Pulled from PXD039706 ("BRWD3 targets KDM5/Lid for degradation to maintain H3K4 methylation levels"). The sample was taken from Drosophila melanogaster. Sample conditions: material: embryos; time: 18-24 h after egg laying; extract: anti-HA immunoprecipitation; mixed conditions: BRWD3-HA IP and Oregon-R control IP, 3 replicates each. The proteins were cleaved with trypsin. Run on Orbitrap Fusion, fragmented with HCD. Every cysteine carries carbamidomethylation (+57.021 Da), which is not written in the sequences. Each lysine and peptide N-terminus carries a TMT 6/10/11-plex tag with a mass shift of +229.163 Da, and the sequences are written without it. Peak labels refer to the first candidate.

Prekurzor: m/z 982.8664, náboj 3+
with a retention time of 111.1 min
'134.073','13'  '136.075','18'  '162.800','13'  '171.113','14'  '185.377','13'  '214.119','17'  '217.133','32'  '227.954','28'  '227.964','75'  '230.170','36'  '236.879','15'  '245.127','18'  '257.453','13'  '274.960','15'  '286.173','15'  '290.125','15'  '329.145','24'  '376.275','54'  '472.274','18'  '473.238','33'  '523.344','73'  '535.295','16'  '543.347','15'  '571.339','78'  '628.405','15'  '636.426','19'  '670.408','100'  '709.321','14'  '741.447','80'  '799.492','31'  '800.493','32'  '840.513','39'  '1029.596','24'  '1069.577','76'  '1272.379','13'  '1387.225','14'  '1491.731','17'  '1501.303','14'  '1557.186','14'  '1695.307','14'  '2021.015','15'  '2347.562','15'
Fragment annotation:
y1 376.275
y2 523.344
y3 636.426
y4 799.492
y6 1029.596
b3 472.274
b4 571.339
b5 670.408
b6 741.447
b7 840.513
b9 1069.577
a4 543.347
int(VA) 171.113
int(NV) 214.119
int(PF-CO) 217.133
int(PF) 245.127
int(VND) 329.145
int(DPFI) 473.238
immonium Y 136.075
intact tag 230.170
y4 M+1 800.493
Ranking:
1. GANVVAVNDPFIDVNYMVYLFK, confident, 99%
Calculated mass: 2945.5767 Da
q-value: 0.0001
From protein: Glyceraldehyde-3-phosphate dehydrogenase 2 (Gapdh2, P07487)
Species: Drosophila melanogaster
Stretches of unproven order: G1-N3, N8-D9, P10-Y16, M17-V18